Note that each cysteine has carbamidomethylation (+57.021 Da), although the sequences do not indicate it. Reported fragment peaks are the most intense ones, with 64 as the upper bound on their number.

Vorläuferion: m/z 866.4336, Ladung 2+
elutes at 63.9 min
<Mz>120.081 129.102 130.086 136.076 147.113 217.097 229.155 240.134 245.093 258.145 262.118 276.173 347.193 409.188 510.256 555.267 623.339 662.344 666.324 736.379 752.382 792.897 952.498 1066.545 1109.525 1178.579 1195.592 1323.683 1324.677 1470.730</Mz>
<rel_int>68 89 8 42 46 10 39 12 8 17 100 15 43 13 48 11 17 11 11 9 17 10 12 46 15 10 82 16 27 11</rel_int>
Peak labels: 120.081 is F immonium, 129.102 is y1-H2O, 130.086 is y1-NH3, 136.076 is Y immonium, 147.113 is y1, 245.093 is b2-NH3, 258.145 is y2-H2O, 262.118 is b2, 276.173 is int. FK, 347.193 is y3, 409.188 is b3, 510.256 is y4, 555.267 is b9^2+, 623.339 is y5, 662.344 is y11^2+, 666.324 is b5, 752.382 is y6, 792.897 is y13^2+, 952.498 is y8, 1066.545 is y9, 1109.525 is b9, 1195.592 is y10, 1323.683 is y11
Candidate: FNFKENTVELYAEK
Confidence: high
Modified residues: none; Chemical formula: C80H118N18O25; Calculated mass: 1730.8516 Da; Share of listed intensity explained: 86%; Bond coverage: 11 of 13; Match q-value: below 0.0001; Protein: 30S ribosomal protein S3, chloroplastic (LOC101244604, A0A3Q7HPM9); Residues: 78-91; Protein's organism: Solanum lycopersicum; Neutral mass: 1730.853 Da

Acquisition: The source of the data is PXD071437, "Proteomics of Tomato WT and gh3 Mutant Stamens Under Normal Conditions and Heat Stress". The sample analysed here came from Solanum lycopersicum. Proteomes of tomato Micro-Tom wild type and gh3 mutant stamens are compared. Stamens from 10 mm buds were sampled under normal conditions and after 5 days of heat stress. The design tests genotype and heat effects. Conditions of this sample: strain: Micro-Tom; material: stamens from 10 mm floral buds. The peptides come from proteins digested with trypsin. Measurements were performed with Q Exactive as the instrument.